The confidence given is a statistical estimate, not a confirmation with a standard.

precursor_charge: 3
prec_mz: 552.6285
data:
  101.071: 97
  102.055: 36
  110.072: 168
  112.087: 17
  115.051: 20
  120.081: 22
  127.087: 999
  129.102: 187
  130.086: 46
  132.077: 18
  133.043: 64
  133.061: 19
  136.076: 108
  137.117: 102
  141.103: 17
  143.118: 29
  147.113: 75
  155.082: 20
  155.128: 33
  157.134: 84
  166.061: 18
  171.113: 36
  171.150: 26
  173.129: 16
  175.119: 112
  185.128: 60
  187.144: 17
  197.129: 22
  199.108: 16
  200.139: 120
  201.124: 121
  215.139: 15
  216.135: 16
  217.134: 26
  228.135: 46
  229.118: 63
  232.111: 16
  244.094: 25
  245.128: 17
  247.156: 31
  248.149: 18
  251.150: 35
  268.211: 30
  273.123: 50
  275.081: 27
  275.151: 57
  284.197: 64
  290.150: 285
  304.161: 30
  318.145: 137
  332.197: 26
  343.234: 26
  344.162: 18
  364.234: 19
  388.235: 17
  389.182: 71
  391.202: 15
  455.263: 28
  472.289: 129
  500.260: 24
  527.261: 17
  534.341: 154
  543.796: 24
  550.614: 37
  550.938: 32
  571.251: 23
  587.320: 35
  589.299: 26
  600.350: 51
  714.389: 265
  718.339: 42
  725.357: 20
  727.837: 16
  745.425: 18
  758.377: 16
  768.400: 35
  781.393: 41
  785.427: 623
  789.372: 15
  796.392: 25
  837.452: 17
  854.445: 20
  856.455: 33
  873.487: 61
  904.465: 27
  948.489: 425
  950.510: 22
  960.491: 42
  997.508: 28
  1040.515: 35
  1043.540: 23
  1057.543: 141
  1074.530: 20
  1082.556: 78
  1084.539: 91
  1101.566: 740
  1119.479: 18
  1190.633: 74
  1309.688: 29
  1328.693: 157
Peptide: DLVHSNK[Label:13C(6)15N(2)]K[Label:13C(6)15N(2)]EQEFR[Label:13C(6)15N(4)], 0.65
Measured neutral mass: 1654.864 Da
Marked peaks:
imm. Q 101.071
imm. E 102.055
imm. H 110.072
imm. F 120.081
y1 185.128
a2 201.124
b2 229.118
y2 332.197
y8-H2O++ 543.796
y9-H2O++ 587.320
y4 589.299
y11++ 714.389
y5 718.339
y6 854.445
y10 1328.693

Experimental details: Organism of origin: Gallus gallus. Recorded for this sample: material: mitotic chromosome scaffold; silac mix: SMC2 on versus SMC2 off. Digest: trypsin. The instrument in this experiment was LTQ Orbitrap Velos.